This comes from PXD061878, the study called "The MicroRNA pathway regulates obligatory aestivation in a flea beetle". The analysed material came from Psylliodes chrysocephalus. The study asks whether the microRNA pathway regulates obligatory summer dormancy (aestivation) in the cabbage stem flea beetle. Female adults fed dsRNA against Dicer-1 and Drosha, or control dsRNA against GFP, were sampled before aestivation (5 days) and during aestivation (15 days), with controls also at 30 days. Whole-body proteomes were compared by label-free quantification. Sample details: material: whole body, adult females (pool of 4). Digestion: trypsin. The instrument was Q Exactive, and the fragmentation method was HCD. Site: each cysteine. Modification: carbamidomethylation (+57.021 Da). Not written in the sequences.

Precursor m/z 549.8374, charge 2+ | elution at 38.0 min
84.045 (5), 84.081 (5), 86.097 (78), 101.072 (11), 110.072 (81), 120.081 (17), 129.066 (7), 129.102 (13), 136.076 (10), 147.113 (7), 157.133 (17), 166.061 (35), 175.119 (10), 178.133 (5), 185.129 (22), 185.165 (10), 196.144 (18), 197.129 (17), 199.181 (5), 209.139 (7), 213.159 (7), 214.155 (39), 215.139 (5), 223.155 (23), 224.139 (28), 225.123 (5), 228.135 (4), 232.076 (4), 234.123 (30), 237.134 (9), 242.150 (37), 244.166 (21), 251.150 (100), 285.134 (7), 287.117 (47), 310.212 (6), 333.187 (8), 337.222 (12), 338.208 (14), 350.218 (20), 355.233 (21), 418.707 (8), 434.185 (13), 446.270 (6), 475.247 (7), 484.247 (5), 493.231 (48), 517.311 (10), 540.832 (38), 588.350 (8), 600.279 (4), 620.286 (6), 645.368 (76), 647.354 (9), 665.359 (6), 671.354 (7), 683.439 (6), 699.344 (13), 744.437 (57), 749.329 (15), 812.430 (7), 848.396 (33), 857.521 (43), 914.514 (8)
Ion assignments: imm. L/I (86.097) | y7 (645.368) | y8 (744.437) | y9 (857.521) | a2 (214.155) | parent-H2O 2+ (540.832) | b2 (242.150) | b2-H2O (224.139) | b3 (355.233) | b3-NH3 (338.208) | b3-H2O (337.222) | a1 (101.072) | y5 (517.311) | y1 (175.119) | y6 (588.350) | y3 (333.187) | y4 (446.270) | imm. Q-NH3 (84.045) | b2-NH3 (225.123) | VGA internal (228.135)
Top candidate: QLIVGAALGTR
Assignment confidence: near certain, 99%
Mods: none
Calculated monoisotopic mass: 1097.6557 Da
Error: +4.1 ppm
Explained intensity: 40%
From protein: Inosine-5'-monophosphate dehydrogenase (PSYICH_LOCUS4402, A0A9P0CPT9)
Position in protein: 260-270
Species: Psylliodes chrysocephalus
Observed mass: 1097.660 Da